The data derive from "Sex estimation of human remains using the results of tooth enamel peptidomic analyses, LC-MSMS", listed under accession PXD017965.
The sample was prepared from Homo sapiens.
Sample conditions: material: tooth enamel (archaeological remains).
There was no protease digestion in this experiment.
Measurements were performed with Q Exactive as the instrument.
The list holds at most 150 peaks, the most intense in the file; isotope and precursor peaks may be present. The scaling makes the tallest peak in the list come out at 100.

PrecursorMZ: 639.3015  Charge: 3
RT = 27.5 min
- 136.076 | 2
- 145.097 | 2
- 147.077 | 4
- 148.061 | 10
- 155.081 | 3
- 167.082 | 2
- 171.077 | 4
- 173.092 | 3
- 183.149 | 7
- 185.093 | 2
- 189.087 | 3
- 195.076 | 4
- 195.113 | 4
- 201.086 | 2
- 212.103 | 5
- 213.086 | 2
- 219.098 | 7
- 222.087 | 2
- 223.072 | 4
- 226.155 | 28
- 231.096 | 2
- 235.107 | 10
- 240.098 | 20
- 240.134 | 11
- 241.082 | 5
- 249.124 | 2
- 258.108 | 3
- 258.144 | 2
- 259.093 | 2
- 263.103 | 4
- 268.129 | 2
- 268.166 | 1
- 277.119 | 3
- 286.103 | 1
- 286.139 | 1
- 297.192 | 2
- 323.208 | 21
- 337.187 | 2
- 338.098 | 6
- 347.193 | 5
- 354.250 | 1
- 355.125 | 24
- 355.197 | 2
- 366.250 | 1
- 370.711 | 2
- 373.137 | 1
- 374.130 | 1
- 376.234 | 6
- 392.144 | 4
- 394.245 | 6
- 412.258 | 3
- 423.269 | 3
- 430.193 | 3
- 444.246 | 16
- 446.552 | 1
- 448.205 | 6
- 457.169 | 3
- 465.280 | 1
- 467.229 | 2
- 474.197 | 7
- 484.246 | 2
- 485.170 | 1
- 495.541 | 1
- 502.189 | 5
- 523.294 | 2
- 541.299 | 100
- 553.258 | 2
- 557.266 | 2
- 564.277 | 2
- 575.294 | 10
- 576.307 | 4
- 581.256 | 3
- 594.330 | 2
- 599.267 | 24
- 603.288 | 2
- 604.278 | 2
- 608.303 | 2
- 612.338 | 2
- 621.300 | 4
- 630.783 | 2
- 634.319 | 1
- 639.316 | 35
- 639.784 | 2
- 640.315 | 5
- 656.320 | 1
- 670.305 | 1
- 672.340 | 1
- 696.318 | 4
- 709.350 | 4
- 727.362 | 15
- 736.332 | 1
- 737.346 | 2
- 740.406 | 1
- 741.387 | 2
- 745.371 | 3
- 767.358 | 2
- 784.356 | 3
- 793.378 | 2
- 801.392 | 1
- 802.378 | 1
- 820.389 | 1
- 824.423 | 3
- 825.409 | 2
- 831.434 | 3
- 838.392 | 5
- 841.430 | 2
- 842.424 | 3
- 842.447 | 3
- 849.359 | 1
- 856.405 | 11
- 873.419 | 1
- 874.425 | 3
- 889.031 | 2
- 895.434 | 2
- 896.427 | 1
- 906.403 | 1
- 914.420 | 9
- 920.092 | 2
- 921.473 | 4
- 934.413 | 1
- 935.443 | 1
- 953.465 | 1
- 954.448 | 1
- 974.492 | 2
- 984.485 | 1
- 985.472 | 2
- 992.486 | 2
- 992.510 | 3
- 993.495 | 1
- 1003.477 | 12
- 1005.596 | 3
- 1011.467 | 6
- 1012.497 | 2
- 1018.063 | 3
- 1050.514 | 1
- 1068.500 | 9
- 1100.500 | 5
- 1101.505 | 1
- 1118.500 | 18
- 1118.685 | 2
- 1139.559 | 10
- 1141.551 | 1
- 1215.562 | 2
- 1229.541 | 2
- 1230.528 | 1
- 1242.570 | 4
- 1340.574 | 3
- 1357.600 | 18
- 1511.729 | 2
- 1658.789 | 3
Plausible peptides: {"EQDFEKPKEEDPPKAE": 0.99}
Mods: none; Molecular formula: C83H126N20O32; Precursor error: -1.1 ppm; Bonds covered: 9 of 15; From protein: Enamelin (ENAM, Q9NRM1); Taxon: Homo sapiens; Order taken from the database: E1-Q2, F4-K6, P7-E10
Explained peaks: y1 (148.061), y2-H2O (201.086), y2 (219.098), b2-H2O (240.098), b2-NH3 (241.082), b2 (258.108), internal-PKA (297.192), internal-PPK (323.208), internal-EKP-H2O (337.187), y3 (347.193), internal-KPK (354.250), b3-H2O (355.125), internal-EKP (355.197), b3 (373.137), internal-DFE (392.144), internal-PPKA (394.245), y4 (444.246), b4-H2O (502.189), y5 (541.299), b9-H2O++ (557.266), internal-PKEED (599.267), y6 (656.320), internal-PKEEDP (696.318), y7-H2O (767.358), b8-H2O (984.485), b8-NH3 (985.472), y10 (1139.559), b10-H2O (1242.570), b11-H2O (1357.600), y14 (1658.789)